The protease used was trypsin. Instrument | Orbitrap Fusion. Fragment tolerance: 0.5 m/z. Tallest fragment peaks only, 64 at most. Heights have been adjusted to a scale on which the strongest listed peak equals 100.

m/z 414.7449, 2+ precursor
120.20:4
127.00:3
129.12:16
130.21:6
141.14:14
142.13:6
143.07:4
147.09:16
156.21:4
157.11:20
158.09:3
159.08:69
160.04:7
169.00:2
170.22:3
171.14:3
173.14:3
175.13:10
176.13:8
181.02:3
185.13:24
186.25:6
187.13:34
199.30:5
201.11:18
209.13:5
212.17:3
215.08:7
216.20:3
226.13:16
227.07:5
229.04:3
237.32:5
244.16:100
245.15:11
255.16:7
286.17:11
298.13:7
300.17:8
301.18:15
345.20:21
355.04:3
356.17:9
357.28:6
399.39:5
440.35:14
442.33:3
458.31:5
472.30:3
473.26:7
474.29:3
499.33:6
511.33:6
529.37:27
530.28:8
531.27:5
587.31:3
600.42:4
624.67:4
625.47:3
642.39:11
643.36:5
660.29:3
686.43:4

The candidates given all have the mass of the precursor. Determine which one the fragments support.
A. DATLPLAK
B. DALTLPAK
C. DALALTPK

Answer C: DALALTPK. b and y ion matches: 5 for A, 7 for B and 9 for C.

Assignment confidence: secure
Fragment ions: 129.12: y(1)-H2O, 147.09: y(1), 159.08: a(2), 169.00: b(2)-H2O, 187.13: b(2), 226.13: y(2)-H2O, 244.16: y(2), 300.17: b(3), 345.20: y(3), 440.35: y(4)-H2O, 458.31: y(4), 511.33: y(5)-H2O, 529.37: y(5), 530.28: y(5) iso1, 642.39: y(6), 643.36: y(6) iso1